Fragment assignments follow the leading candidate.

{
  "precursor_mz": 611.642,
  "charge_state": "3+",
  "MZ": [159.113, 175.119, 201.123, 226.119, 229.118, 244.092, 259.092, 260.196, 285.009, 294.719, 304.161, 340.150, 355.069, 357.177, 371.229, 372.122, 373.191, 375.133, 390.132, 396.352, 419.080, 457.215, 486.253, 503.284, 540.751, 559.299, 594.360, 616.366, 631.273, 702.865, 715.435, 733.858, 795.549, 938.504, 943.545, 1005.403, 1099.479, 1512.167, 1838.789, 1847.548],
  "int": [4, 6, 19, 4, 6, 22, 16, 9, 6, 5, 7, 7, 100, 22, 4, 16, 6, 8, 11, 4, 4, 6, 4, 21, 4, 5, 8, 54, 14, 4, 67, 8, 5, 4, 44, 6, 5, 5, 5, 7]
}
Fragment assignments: 260.196 is y2 +IK; 503.284 is y4 +NE; 616.366 is y5 +L; 715.435 is y6 +V; 943.545 is y8 +DI; 259.092 is b2 +EE; 390.132 is b3 +M; 631.273 is b5 +LQ; 1005.403 is b8 +MQD; 371.229 is y3-H2O; 486.253 is y4-NH3; 372.122 is b3-H2O; 201.123 is internal DI-CO; 229.118 is internal DI; 244.092 is internal QD; 357.177 is internal QDI; 373.191 is internal MLQ; 375.133 is internal MQD
Top candidate: EEMLQMQDIVLNEIK (confidence 99%)
Mods: none | Formula: C78H133N19O27S2 | Intensity explained: 62% | Backbone bonds with an ion: 9 of 14 | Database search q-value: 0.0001 | Protein's organism: Mus musculus | Precursor neutral mass: 1831.904 Da

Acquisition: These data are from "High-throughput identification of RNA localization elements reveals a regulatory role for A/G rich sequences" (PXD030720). Organism of origin: Mus musculus. The sample: material: RNA pull-down eluate from differentiated neuronal cell lysate; extract: desthiobiotinylated RNA affinity purification. Digestion enzyme: trypsin. Mass spectrometer: Q Exactive HF. Processing: isotope clusters collapsed and converted to charge 1; other peaks left as measured.